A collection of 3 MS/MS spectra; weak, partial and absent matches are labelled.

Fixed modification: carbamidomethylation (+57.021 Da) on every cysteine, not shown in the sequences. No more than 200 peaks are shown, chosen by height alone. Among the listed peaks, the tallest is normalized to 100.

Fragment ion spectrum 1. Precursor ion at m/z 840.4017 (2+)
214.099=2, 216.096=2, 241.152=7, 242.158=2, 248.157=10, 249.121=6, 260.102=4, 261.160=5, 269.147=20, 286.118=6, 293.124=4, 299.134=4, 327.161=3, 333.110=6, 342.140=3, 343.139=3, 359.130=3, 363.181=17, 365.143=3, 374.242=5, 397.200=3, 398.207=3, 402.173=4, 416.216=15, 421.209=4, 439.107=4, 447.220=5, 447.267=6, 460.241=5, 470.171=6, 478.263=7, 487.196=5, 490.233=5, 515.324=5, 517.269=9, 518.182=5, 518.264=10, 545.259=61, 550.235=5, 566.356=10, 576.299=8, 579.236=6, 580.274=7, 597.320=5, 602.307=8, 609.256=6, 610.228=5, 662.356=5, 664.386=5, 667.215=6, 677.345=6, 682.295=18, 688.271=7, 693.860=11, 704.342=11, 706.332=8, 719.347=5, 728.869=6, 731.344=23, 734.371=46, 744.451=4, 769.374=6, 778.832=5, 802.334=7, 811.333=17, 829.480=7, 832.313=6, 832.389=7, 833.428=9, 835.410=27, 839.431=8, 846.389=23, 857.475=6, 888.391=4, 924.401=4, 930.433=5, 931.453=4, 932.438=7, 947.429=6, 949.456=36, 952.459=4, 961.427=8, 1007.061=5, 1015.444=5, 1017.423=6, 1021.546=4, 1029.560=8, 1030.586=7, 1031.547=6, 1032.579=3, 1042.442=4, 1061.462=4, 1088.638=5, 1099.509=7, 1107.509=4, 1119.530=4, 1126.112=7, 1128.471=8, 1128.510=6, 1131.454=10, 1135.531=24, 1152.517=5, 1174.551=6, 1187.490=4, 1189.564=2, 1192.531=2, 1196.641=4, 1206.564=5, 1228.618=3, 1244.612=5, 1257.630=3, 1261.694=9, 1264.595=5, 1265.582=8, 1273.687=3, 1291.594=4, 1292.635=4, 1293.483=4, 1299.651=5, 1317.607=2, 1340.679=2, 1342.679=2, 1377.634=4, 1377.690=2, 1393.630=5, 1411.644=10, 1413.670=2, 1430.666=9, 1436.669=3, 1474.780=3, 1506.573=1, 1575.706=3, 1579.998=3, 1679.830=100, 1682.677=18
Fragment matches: 248.157 y2 +TK; 363.181 y3 +D; 576.299 y5 +NV; 677.345 y6 +T; 734.371 y7 +G; 835.410 y8 +T; 949.456 y9 +N; 1135.531 y10 +W; 1264.595 y11 +E; 1411.644 y12 +F; 706.332 y12^2+; 269.147 b2 +[+26.0157]-IE; 416.216 b3 +F; 545.259 b4 +E; 731.344 b5 +W; 1317.607 b11; 931.453 y9-H2O; 932.438 y9-NH3; 1393.630 y12-H2O; 398.207 b3-H2O; 241.152 a2; 402.173 internal WNT; 242.158 a2 M+1
Matches:
1. [+26.0157]-IEFEWNTGTNVDTK, 0.90
PTMs: an acetaldehyde adduct on the N-terminus
Cleavages seen: 10 of 13

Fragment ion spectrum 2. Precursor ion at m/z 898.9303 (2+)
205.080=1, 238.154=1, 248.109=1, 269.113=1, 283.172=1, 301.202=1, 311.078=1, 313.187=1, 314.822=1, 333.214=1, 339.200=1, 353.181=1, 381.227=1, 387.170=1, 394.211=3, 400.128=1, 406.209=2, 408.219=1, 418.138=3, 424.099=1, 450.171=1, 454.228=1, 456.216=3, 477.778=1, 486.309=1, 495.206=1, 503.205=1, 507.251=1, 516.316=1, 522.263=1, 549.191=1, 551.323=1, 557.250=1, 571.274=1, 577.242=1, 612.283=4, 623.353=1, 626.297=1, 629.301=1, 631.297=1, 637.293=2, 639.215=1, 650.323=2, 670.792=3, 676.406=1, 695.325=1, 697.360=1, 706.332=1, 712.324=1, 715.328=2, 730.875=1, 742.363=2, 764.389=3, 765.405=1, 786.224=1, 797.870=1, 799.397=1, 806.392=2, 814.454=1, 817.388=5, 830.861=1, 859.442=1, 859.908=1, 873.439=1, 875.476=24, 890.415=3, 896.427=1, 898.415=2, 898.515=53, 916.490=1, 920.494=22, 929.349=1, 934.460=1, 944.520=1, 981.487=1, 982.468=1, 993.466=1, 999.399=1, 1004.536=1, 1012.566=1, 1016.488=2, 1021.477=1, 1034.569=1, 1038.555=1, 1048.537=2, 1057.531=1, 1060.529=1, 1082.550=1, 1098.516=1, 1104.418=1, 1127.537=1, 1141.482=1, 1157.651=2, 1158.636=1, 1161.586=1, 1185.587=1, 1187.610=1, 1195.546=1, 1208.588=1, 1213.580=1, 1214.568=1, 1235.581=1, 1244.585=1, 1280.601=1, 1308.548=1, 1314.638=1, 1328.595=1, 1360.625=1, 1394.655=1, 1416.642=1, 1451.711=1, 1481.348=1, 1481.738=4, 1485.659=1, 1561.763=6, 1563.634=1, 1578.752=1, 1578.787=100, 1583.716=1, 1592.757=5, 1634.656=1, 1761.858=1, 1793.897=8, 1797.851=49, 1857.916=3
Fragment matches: 571.274 y4; 715.328 y6 +SG; 1057.531 y9 +QIT; 1185.587 y10 +Q; 1481.738 y13 +PAQ; 1578.787 y14 +P; 612.283 b6; 981.487 b9 +QQI; 1082.550 b10 +T; 1485.659 b14; 1561.763 y14-NH3; 1208.588 b12-H2O; 890.415 precursor-NH3^2+; 394.211 internal PPAQ; 456.216 internal AQQQ; 650.323 internal PPAQQQ
Matches:
1. SMPPAQQQITSGQMHR, 0.25

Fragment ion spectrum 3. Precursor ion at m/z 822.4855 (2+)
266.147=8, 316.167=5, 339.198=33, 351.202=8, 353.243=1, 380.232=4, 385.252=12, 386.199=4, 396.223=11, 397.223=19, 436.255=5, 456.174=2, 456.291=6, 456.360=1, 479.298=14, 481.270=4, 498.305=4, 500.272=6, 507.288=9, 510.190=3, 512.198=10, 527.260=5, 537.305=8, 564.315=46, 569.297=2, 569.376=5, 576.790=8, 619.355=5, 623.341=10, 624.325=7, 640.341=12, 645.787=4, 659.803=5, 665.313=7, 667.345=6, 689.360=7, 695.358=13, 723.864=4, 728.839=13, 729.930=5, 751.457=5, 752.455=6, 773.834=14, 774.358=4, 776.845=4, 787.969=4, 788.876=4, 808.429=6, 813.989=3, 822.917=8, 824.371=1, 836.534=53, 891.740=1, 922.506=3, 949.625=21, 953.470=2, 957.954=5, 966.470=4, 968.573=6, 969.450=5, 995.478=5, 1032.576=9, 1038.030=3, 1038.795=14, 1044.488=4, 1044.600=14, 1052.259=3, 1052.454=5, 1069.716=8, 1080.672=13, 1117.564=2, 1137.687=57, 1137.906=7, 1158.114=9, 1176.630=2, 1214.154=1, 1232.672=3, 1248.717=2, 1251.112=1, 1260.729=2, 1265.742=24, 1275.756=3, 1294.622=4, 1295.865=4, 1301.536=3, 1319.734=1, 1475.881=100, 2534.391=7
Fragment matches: 385.252 y3 +PLR; 456.291 y4 +A; 569.376 y5 +L; 836.534 y8 +PGL; 949.625 y9 +L; 1080.672 y10 +M; 1137.687 y11 +G; 1265.742 y12 +Q; 1475.881 y14 +PL; 266.147 b3 +[+26.0157]-AAP; 507.288 b5 +LQ; 564.315 b6 +G; 695.358 b7 +M; 808.429 b8 +L; 1248.717 y12-NH3; 729.930 y14-NH3^2+; 479.298 a5; 813.989 precursor-NH3^2+; 396.223 internal PLQG
Matches:
1. [+26.0157]-AAPLQGMLPGLLAPLR, 0.90
PTMs: an acetaldehyde adduct on the N-terminus
Cleavages seen: 10 of 15

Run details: This one is from Homo sapiens. The peptides result from digestion with trypsin. Acquisition was done on timsTOF Pro. The peak lists were processed by MaxQuant, which moves fragments of known charge to their 1+ m/z.